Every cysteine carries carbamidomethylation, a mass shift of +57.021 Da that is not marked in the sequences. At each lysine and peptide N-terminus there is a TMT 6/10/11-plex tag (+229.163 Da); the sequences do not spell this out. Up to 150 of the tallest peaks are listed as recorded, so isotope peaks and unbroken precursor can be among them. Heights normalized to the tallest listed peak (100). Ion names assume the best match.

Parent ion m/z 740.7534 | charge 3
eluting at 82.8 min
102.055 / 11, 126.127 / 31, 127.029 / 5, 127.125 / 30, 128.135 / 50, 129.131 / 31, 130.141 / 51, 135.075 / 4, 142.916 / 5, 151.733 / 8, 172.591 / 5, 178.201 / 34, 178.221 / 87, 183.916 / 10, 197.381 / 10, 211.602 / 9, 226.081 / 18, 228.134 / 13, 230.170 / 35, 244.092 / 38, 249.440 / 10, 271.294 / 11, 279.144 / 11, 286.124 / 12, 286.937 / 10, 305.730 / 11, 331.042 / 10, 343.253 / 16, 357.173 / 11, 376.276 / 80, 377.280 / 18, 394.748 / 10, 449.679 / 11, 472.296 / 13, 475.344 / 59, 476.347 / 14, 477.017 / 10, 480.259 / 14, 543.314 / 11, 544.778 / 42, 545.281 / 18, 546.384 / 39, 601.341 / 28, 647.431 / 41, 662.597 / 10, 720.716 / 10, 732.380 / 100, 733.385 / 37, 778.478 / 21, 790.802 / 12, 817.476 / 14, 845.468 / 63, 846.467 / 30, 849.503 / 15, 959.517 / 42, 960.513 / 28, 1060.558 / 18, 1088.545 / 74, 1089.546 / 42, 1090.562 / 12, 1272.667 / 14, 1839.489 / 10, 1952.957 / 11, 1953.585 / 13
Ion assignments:
  376.276 y1
  475.344 y2
  546.384 y3
  647.431 y4
  778.478 y5
  849.503 y6
  343.253 b1
  472.296 b2
  601.341 b3
  732.380 b4
  845.468 b5
  959.517 b6
  1088.545 b7
  1272.667 b9
  1060.558 a7
  226.081 internal NE-H2O
  228.134 internal IN
  244.092 internal NE
  102.055 immonium E
  230.170 intact tag
  126.127 reporter
  127.125 reporter
  128.135 reporter
  129.131 reporter
  130.141 reporter
  377.280 y1 M+1
  476.347 y2 M+1
  733.385 b4 M+1
  846.467 b5 M+1
  960.513 b6 M+1
  1089.546 b7 M+1
Ranking:
* LEEMINELAVAMTAVK	99%
Calculated mass: 2219.2311 Da; Intensity explained: 70%; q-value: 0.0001; From protein: Transmembrane emp24 domain-containing protein 2 (Tmed2, Q9R0Q3); Taxon: Mus musculus

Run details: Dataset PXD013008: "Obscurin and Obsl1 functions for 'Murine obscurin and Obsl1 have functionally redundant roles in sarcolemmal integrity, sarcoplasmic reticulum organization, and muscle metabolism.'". This sample is of Mus musculus origin. Recorded for this sample: run type: fraction series; material: soleus muscle. Digestion: trypsin. Spectra were acquired by HCD fragmentation; the instrument was LTQ Orbitrap Elite.